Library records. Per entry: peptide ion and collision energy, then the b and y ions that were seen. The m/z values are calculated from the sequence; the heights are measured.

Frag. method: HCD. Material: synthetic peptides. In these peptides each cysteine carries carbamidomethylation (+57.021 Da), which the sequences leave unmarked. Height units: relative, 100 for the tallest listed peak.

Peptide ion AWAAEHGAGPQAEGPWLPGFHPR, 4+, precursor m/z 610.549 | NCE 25
258.124 -> 31 <b2>;
272.172 -> 6 <y2>;
329.161 -> 5 <b3>;
355.690 -> 54 <y6^2>;
369.535 -> 4 <y9^3>;
409.231 -> 4 <y3>;
412.232 -> 5 <y7^2>;
530.272 -> 4 <y14^3>;
538.749 -> 12 <b11^2>;
553.798 -> 14 <y9^2>;
556.299 -> 1 <y4>;
574.268 -> 7 <b12^2>;
582.309 -> 19 <y10^2>;
613.320 -> 7 <y5>;
638.789 -> 4 <b13^2>;
646.830 -> 8 <y11^2>;
666.299 -> 7 <b6>;
667.300 -> 10 <b14^2>;
682.349 -> 10 <y12^2>;
704.345 -> 6 <y20^3>;
710.373 -> 100 <y6>;
715.826 -> 4 <b15^2>;
723.341 -> 2 <b21^3>;
728.024 -> 44 <y21^3>;
746.378 -> 3 <y13^2>;
794.358 -> 8 <b8>;
808.866 -> 8 <b16^2>;
823.457 -> 8 <y7>;
851.379 -> 9 <b9>;
887.445 -> 2 <y17^2>;
955.974 -> 2 <y18^2>;
1076.491 -> 8 <b11>;
1106.589 -> 3 <y9>;
1147.528 -> 2 <b12>;
1163.611 -> 2 <y10>;
1276.571 -> 3 <b13>;
1333.592 -> 3 <b14>

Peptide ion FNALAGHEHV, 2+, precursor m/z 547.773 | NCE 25
118.086 -> 2 <y1>;
255.145 -> 11 <y2>;
262.119 -> 98 <b2>;
325.156 -> 2 <y6^2>;
333.156 -> 100 <b3>;
381.698 -> 5 <y7^2>;
384.188 -> 9 <y3>;
417.217 -> 34 <y8^2>;
446.240 -> 16 <b4>;
474.238 -> 38 <y9^2>;
489.233 -> 35 <b9^2>;
517.277 -> 9 <b5>;
521.247 -> 10 <y4>;
574.298 -> 1 <b6>;
578.268 -> 58 <y5>;
649.305 -> 96 <y6>;
711.357 -> 2 <b7>;
762.389 -> 47 <y7>;
833.426 -> 58 <y8>;
840.400 -> 3 <b8>;
947.469 -> 7 <y9>;
977.459 -> 3 <b9>

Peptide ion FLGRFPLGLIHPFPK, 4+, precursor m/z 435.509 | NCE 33
147.113 -> 25 <y1>;
237.645 -> 3 <b4^2>;
244.166 -> 100 <y2>;
244.647 -> 6 <y4^2>;
261.160 -> 10 <b2>;
313.176 -> 24 <y5^2>;
359.705 -> 4 <b6^2>;
369.719 -> 6 <y6^2>;
391.234 -> 20 <y3>;
454.771 -> 10 <y8^2>;
474.282 -> 21 <b4>;
488.287 -> 66 <y4>;
493.626 -> 26 <y13^3>;
531.321 -> 14 <y14^3>;
559.840 -> 4 <y10^2>;
621.351 -> 7 <b5>;
625.346 -> 17 <y5>;
674.898 -> 9 <b12^2>;
711.424 -> 4 <y12^2>;
738.430 -> 9 <y6>;
888.509 -> 3 <b8>;
908.535 -> 15 <y8>;
1001.593 -> 6 <b9>;
1021.619 -> 3 <y9>;
1114.677 -> 3 <b10>

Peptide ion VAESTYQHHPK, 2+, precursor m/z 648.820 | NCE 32
171.113 -> 56 <b2>;
244.166 -> 100 <y2>;
300.155 -> 16 <b3>;
381.224 -> 22 <y3>;
499.246 -> 36 <y8^2>;
518.283 -> 20 <y4>;
563.767 -> 22 <y9^2>;
599.286 -> 61 <y10^2>;
646.342 -> 11 <y5>;
809.405 -> 23 <y6>;
910.453 -> 19 <y7>;
916.416 -> 19 <b8>;
997.485 -> 59 <y8>;
1053.475 -> 30 <b9>;
1126.528 -> 31 <y9>

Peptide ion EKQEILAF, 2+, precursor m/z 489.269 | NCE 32
166.086 -> 100 <y1>;
237.123 -> 33 <y2>;
258.145 -> 4 <b2>;
386.203 -> 3 <b3>;
515.246 -> 9 <b4>;
628.330 -> 14 <b5>;
741.414 -> 8 <b6>;
812.451 -> 5 <b7>

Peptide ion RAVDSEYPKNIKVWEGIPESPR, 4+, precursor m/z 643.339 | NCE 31
175.119 -> 3 <y1>;
272.172 -> 3 <y2>;
293.153 -> 48 <y5^2>;
359.204 -> 11 <y3>;
442.241 -> 9 <b4>;
488.246 -> 6 <y4>;
500.944 -> 3 <b13^3>;
523.767 -> 1 <b9^2>;
529.273 -> 3 <b5>;
562.970 -> 3 <b14^3>;
580.788 -> 4 <b10^2>;
583.993 -> 3 <y15^3>;
585.299 -> 100 <y5>;
605.984 -> 6 <b15^3>;
624.992 -> 8 <b16^3>;
637.330 -> 8 <b11^2>;
638.348 -> 4 <y16^3>;
658.315 -> 25 <b6>;
662.686 -> 7 <b17^3>;
698.383 -> 3 <y6>;
701.378 -> 6 <b12^2>;
710.372 -> 1 <y18^3>;
750.912 -> 7 <b13^2>;
755.405 -> 16 <y7>;
762.912 -> 1 <y13^2>;
821.379 -> 17 <b7>;
826.960 -> 1 <y14^2>;
843.952 -> 2 <b14^2>;
875.486 -> 4 <y15^2>;
884.447 -> 6 <y8>;
936.984 -> 4 <b16^2>;
993.526 -> 4 <b17^2>;
1070.526 -> 3 <y9>

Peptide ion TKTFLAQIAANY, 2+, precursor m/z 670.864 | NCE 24
182.081 -> 34 <y1>;
230.150 -> 24 <b2>;
296.124 -> 100 <y2>;
331.198 -> 7 <b3>;
367.161 -> 34 <y3>;
395.727 -> 5 <b7^2>;
438.198 -> 28 <y4>;
452.269 -> 9 <b8^2>;
478.266 -> 13 <b4>;
487.787 -> 22 <b9^2>;
523.306 -> 10 <b10^2>;
551.282 -> 23 <y5>;
580.327 -> 19 <b11^2>;
591.350 -> 40 <b5>;
662.387 -> 66 <b6>;
679.341 -> 24 <y6>;
750.378 -> 19 <y7>;
790.446 -> 43 <b7>;
863.462 -> 4 <y8>;
903.530 -> 55 <b8>;
974.567 -> 48 <b9>;
1045.604 -> 72 <b10>;
1111.578 -> 11 <y10>;
1159.647 -> 23 <b11>

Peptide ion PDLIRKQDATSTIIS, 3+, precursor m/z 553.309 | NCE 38
106.050 -> 59 <y1>;
213.087 -> 100 <b2>;
219.134 -> 80 <y2>;
326.171 -> 65 <b3>;
426.259 -> 5 <b7^2>;
439.255 -> 8 <b4>;
483.772 -> 19 <b8^2>;
519.291 -> 26 <b9^2>;
569.814 -> 39 <b10^2>;
595.356 -> 21 <b5>;
613.330 -> 22 <b11^2>;
663.854 -> 34 <b12^2>;
723.451 -> 7 <b6>;
851.510 -> 10 <b7>;
966.537 -> 22 <b8>;
1037.574 -> 10 <b9>;
1138.621 -> 10 <b10>

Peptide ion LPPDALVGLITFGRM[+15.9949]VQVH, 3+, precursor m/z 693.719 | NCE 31
156.077 -> 39 <y1>;
211.144 -> 32 <b2>;
255.145 -> 12 <y2>;
383.204 -> 3 <y3>;
494.261 -> 5 <b5>;
607.345 -> 3 <b6>;
687.372 -> 14 <y12^2>;
706.413 -> 2 <b7>;
736.906 -> 12 <y13^2>;
763.435 -> 3 <b8>;
793.448 -> 7 <y14^2>;
828.966 -> 12 <y15^2>;
842.430 -> 3 <y7>;
886.480 -> 10 <y16^2>;
935.006 -> 100 <y17^2>;
983.533 -> 5 <y18^2>;
989.499 -> 3 <y8>;
1090.546 -> 8 <y9>;
1203.630 -> 5 <y10>;
1373.736 -> 7 <y12>